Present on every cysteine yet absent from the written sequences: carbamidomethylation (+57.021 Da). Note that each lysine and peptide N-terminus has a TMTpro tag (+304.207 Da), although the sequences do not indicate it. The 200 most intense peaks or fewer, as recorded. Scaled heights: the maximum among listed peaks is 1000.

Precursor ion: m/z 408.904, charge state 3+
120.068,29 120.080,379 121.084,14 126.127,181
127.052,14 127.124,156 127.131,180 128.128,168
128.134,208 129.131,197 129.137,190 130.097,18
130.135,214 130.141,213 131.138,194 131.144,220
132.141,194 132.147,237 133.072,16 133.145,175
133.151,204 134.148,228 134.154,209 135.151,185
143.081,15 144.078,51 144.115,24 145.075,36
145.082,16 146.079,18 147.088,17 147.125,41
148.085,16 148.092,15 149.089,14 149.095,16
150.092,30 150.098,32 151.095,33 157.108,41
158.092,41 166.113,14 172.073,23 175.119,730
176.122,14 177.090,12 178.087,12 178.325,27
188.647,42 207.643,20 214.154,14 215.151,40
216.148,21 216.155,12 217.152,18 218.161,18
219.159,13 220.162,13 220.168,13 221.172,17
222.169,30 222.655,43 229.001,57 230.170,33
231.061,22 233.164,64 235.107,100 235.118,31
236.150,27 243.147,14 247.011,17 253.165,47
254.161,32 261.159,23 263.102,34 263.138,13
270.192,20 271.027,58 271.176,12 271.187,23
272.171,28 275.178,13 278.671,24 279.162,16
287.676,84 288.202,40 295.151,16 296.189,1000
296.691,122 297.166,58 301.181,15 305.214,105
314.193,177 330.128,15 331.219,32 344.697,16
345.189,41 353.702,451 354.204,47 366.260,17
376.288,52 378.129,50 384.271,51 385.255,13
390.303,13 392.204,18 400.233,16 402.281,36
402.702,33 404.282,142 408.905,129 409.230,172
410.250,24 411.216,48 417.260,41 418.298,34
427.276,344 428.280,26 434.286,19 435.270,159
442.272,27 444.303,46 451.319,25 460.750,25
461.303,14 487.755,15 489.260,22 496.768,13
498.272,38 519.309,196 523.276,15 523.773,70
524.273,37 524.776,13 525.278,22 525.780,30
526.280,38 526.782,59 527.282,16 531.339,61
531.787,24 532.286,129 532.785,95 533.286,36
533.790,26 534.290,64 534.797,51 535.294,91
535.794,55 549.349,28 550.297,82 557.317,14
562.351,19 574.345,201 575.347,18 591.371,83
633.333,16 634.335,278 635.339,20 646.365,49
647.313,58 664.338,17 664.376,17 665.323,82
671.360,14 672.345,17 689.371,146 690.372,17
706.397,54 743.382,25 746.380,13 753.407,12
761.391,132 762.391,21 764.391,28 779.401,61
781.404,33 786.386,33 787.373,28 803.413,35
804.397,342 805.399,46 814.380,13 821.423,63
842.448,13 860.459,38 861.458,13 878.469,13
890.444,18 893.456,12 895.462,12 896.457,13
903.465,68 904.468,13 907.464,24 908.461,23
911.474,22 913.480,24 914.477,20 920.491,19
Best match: VDDFLRR [0.99]
Elemental formula: C48[13C]7H90N14[15N]2O15 | Explained intensity: 71% | Bonds covered: 6 of 6 | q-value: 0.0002 | Taxon: Homo sapiens
Fragment ions: 175.119 is y1, 331.219 is y2, 166.113 is y2^2+, 444.303 is y3, 222.655 is y3^2+, 591.371 is y4, 296.189 is y4^2+, 706.397 is y5, 353.702 is y5^2+, 821.423 is y6, 411.216 is y6^2+, 404.282 is b1, 519.309 is b2, 634.335 is b3, 781.404 is b4, 157.108 is y1-18, 158.092 is y1-17, 314.193 is y2-17, 427.276 is y3-17, 574.345 is y4-17, 287.676 is y4-17^2+, 689.371 is y5-17, 344.697 is y5-18^2+, 345.189 is y5-17^2+, 803.413 is y6-18, 804.397 is y6-17, 402.702 is y6-17^2+, 376.288 is a1, 753.407 is a4, 408.905 is prec^3+, 231.061 is DD internal, 233.164 is FL-28 internal, 235.107 is DF-28 internal, 261.159 is FL internal, 263.102 is DF internal, 270.192 is LR internal, 378.129 is DDF internal, 417.260 is FLR internal, 532.286 is DFLR internal, 120.080 is imm. F, 305.214 is intact tag, 126.127 is tag reporter, 127.124 is tag reporter, 127.131 is tag reporter, 128.128 is tag reporter, 128.134 is tag reporter, 129.131 is tag reporter, 129.137 is tag reporter, 130.135 is tag reporter, 130.141 is tag reporter, 131.138 is tag reporter, 131.144 is tag reporter, 132.141 is tag reporter, 132.147 is tag reporter, 133.145 is tag reporter, 133.151 is tag reporter, 134.148 is tag reporter, 134.154 is tag reporter, 135.151 is tag reporter, 121.084 is imm. F M+1, 176.122 is y1 M+1, 296.691 is y4^2+ M+1, 354.204 is y5^2+ M+1, 428.280 is y3-17 M+1, 533.286 is DFLR internal M+1, 575.347 is y4-17 M+1, 635.339 is b3 M+1, 690.372 is y5-17 M+1, 805.399 is y6-17 M+1

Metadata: Sample from Homo sapiens. The study tests whether the multi-kinase inhibitor Regorafenib acts through DHODH inhibition in neuroblastoma. Proteomes of SK-N-BE(2)C cells treated with Regorafenib or DMSO were compared with DHODH shRNA knockdown and LacZ control cells, three biological replicates each. All samples were multiplexed in one TMTpro 18-plex set and fractionated. Recorded for this sample: strain: SK-N-BE(2)C; material: cells; medium: DMEM with 10% fetal bovine serum; mixed conditions: Regorafenib vs DMSO vehicle, DHODH shRNA knockdown vs LacZ control; fraction: fraction 7. Protein cleavage by trypsin. Mass spectrometer: Orbitrap Fusion Lumos. Fragmentation method: HCD.